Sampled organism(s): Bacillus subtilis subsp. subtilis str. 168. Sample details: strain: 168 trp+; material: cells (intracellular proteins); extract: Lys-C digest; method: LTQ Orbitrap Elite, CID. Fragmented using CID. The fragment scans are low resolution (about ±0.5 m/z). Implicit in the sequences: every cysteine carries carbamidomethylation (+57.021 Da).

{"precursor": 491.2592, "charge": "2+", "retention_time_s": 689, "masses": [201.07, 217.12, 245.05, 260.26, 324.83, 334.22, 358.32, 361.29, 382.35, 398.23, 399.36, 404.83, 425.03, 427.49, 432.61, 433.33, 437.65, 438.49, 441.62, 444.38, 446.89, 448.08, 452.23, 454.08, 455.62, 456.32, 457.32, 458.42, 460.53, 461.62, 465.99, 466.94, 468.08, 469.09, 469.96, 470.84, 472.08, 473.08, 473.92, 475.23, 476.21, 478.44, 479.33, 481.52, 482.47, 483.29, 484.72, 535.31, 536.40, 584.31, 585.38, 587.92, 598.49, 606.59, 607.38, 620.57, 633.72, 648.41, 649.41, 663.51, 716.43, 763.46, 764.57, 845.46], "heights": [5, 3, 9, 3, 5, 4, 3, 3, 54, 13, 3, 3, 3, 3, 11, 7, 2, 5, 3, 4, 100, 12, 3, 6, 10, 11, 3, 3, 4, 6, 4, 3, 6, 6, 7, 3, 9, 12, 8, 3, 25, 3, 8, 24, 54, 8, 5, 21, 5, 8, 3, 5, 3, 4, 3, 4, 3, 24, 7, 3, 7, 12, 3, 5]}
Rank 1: RIQHLDEA
Certainty: highly likely, 90%
Modified residues: none | Elemental formula: C41H68N14O14 | Precursor error: -0.1 ppm | Protein: Uncharacterized protein YvfG (yvfG, P71066) | Protein's organism: Bacillus subtilis | Neutral mass: 980.504 Da | Termini: one end was not made by the enzyme
Annotated peaks: 201.07 [y2-H2O+]; 334.22 [y3+]; 382.35 [b6++]; 398.23 [b3+]; 399.36 [b3+ M+1]; 446.89 [b7++]; 482.47 [prec-H2O++]; 535.31 [b4+]; 536.40 [b4+ M+1]; 584.31 [y5+]; 585.38 [y5+ M+1]; 648.41 [b5+]; 649.41 [b5+ M+1]; 763.46 [b6+]; 764.57 [b6+ M+1]